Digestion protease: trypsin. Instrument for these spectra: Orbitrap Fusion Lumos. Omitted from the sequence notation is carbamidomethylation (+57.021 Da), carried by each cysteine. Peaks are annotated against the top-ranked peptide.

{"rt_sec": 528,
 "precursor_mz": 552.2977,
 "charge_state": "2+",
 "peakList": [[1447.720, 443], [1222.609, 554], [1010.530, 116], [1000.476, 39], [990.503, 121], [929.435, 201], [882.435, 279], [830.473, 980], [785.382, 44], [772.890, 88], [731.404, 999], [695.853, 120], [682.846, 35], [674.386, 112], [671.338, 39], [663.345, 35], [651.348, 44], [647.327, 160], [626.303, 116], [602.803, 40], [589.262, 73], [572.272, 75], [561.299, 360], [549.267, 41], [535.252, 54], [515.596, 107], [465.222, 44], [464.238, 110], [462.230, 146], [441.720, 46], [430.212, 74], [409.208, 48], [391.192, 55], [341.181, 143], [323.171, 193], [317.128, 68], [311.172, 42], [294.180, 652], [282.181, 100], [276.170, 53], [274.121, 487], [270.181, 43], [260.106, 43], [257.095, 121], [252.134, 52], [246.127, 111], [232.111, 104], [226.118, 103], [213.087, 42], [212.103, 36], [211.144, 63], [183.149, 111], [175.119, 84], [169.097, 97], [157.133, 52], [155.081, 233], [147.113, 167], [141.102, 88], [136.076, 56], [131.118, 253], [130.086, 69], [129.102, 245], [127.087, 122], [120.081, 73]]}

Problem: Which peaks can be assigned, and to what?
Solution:
| m/z | ion |
|---|---|
| 175.12 | y1 +R |
| 391.19 | y3 +SE |
| 462.23 | y4 +A |
| 561.30 | y5 +V |
| 674.39 | y6 +I |
| 731.40 | y7 +G |
| 830.47 | y8 +V |
| 990.50 | y9 +C |
| 274.12 | b2 +LC |
| 430.21 | b4 +VG |
| 246.13 | a2 |
| 270.18 | internal VGI |
| 317.13 | internal CVG |

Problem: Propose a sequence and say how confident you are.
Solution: LCVGIVASER (secure, 99%)

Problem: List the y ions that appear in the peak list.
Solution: y1, y3, y4, y5, y6, y7, y8 and y9.

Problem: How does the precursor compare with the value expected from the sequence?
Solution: m/z (calc) = 552.2975; error = +0.3 ppm.